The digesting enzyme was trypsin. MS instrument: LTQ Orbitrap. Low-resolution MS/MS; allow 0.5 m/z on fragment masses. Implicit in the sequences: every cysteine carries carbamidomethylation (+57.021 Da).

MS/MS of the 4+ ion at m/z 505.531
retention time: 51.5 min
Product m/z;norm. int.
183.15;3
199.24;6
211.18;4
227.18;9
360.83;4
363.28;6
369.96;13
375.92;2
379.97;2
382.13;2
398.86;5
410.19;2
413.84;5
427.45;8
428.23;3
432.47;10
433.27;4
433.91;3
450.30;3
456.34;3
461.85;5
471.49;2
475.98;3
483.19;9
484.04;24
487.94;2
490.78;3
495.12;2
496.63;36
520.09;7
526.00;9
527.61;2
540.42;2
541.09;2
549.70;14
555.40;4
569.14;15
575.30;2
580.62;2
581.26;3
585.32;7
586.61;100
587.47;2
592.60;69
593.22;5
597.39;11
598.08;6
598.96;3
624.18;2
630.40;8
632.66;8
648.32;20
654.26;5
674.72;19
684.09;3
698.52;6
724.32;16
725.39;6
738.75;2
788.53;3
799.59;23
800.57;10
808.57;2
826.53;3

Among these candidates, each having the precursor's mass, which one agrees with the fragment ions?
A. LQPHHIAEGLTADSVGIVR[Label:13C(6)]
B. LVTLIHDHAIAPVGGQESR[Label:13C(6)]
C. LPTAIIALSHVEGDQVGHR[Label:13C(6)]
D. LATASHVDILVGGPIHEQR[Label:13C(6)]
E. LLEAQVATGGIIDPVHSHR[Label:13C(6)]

E, which is LLEAQVATGGIIDPVHSHR[Label:13C(6)]. For the b and y ions, the match counts are 11 for A, 9 for B, 2 for C, 7 for D and 19 for E.

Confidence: 0.99
Ions assigned: 592.60 is y17-H2O 3+, 484.04 is y8 2+, 648.32 is y12 2+, 569.14 is y10 2+, 369.96 is y6 2+, 597.39 is y11 2+, 432.47 is y12 3+, 227.18 is b2, 632.66 is b13-H2O 2+, 199.24 is a2, 654.26 is b6, 555.40 is b5, 826.53 is b8, 540.42 is y9 2+